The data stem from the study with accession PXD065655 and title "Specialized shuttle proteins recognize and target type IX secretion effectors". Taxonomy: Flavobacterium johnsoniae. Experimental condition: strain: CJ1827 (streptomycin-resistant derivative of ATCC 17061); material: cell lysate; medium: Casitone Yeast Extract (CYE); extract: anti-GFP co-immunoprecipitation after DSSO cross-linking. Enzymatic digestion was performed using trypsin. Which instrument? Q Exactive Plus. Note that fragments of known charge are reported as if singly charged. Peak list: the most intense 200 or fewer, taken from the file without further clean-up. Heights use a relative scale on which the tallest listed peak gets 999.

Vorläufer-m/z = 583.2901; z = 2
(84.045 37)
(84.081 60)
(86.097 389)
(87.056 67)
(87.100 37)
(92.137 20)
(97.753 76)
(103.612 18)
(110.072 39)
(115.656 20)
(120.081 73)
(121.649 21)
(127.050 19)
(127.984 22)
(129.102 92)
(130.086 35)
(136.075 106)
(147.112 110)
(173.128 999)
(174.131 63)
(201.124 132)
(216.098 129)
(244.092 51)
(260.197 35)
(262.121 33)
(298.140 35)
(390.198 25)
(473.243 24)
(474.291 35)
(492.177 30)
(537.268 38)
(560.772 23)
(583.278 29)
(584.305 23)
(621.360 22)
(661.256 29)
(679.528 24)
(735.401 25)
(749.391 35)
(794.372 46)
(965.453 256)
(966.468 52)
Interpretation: SLDDNFS(fo)VIK (prob. 90%)
Modifications: formylation on S7 | Explained intensity: 73% | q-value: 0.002 | Precursor neutral mass: 1164.566 Da | Order not shown by the fragments: S1-L2, S7-V8
Peak identities: imm. K-NH3 (84.081), imm. L/I (86.097), imm. N (87.056), imm. L/I+i (87.100), imm. F (120.081), y_1-H2O (129.102), y_1-NH3 (130.086), y_1 (147.112), a_2 (173.128), a_2+i (174.131), b_2 (201.124), y_2 (260.197), int(NF) (262.121), b_3-H2O (298.140), y_4 (474.291), y_5 (621.360), y_6 (735.401), y_8 (965.453)